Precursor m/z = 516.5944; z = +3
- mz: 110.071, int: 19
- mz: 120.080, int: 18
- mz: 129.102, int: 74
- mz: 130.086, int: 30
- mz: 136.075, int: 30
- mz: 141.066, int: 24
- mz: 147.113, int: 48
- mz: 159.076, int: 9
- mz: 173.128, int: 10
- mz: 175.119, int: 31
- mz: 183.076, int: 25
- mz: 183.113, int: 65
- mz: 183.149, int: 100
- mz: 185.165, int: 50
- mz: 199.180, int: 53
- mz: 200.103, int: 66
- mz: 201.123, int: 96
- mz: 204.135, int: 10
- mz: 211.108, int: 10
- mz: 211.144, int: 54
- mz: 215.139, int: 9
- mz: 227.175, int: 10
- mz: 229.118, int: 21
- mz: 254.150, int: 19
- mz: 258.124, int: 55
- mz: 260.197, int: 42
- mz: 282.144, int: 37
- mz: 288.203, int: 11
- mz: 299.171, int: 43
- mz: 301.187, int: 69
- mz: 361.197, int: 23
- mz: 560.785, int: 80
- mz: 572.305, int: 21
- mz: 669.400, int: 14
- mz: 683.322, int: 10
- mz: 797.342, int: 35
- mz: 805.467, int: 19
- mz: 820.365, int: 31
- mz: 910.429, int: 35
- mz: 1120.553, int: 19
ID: EVAQPLIDEDHPGK
Match probability: 99%
Other contenders: nothing close
Mods: none | Elemental formula: C67H106N18O24 | Backbone bonds with an ion: 7 of 13 | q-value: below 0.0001 | Source protein: SH3 domain-containing protein (TRIADDRAFT_59818, B3S6I6) | Protein positions: 213-226
Peak identities: y1 (147.113), y2 (204.135), y3 (301.187), y7 (797.342), y8 (910.429), y10 (1120.553), y10++ (560.785), b2 (229.118), y1-H2O (129.102), y1-NH3 (130.086), b2-H2O (211.108), b3-H2O (282.144), a2 (201.123), internal VAQ (299.171), internal PLIDED (683.322), Imm-H (110.071)

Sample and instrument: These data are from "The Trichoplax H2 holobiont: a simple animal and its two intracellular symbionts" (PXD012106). Source species: Trichoplax sp. H2. Proteins were proteolysed with trypsin. The instrument in this experiment was Q Exactive; ions were fragmented by HCD.